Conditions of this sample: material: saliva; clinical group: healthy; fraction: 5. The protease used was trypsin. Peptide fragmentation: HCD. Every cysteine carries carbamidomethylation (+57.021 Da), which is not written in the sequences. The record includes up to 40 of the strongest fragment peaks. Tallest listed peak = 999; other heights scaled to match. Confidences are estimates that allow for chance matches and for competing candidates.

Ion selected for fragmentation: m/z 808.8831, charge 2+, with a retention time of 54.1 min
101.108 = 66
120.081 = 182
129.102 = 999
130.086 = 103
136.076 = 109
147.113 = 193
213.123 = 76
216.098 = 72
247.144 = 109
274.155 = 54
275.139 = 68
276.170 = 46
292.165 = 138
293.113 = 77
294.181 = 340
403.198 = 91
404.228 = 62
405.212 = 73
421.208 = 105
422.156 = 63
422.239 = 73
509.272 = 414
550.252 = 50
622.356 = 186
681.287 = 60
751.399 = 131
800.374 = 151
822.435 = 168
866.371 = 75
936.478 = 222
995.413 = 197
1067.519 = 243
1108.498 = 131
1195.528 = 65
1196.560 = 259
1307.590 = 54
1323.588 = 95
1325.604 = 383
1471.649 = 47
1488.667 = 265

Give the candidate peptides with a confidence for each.
KYEEMNAEISQFK (prob. 99%)

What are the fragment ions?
{"a_1+": 101.108, "immonium F": 120.081, "y_1-H2O+": 129.102, "y_1-NH3+": 130.086, "immonium Y": 136.076, "y_1+": 147.113, "internal-SQ": 216.098, "b_2-H2O+": 274.155, "b_2-NH3+": 275.139, "y_2-H2O+": 276.170, "b_2+": 292.165, "internal-YE": 293.113, "y_2+": 294.181, "b_3-H2O+": 403.198, "y_3-H2O+": 404.228, "y_3-NH3+": 405.212, "b_3+": 421.208, "internal-YEE": 422.156, "y_3+": 422.239, "y_4+": 509.272, "b_4+": 550.252, "y_5+": 622.356, "b_5+": 681.287, "y_6+": 751.399, "precursor-NH3++": 800.374, "y_7+": 822.435, "b_7+": 866.371, "y_8+": 936.478, "b_8+": 995.413, "y_9+": 1067.519, "b_9+": 1108.498, "b_10+": 1195.528, "y_10+": 1196.560, "y_11-H2O+": 1307.590, "b_11+": 1323.588, "y_11+": 1325.604, "y_12-NH3+": 1471.649, "y_12+": 1488.667}

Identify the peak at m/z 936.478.
At m/z 936.478: y_8+, corresponding to the last 8 residues (NAEISQFK), charge 1+.

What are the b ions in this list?
b2, b3, b4, b5, b7, b8, b9, b10 and b11.

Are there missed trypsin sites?
1, namely after K1.